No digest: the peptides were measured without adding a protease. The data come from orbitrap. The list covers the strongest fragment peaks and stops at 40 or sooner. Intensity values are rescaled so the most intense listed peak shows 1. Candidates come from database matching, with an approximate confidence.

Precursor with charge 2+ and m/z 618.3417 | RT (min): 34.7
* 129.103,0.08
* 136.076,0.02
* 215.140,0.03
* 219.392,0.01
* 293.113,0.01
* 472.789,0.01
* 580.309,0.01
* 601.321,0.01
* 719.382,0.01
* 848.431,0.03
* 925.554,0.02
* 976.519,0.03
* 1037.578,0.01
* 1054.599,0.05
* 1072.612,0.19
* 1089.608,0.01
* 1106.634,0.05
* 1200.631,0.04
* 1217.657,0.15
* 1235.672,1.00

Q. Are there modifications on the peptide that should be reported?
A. No modifications to list.

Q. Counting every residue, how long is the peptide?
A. 9 residues.

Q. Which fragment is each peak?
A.
ion	m/z
imm(Y)	136.076
a(2)	215.140
y(2)-H2O	293.113
y(4)	580.309
y(5)-NH3	719.382
y(6)-NH3	848.431
b(7)	925.554
y(7)-NH3	976.519
b(8)-NH3	1037.578
b(8)	1054.599
y(8)-NH3	1089.608
y(8)	1106.634
parent	1235.672

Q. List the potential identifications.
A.
* ELKERIREY	confident

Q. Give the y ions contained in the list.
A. y4 and y8.

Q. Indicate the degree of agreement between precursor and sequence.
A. Calculated m/z: 618.3408; error: +1.5 ppm.

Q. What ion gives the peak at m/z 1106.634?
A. The identity of the m/z 1106.634 peak is y(8): the last 8 residues (LKERIREY), charge 1+.

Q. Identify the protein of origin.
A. Ankyrin repeat and LEM domain-containing protein 2 (ANKLE2, Q86XL3), residues 463 to 471.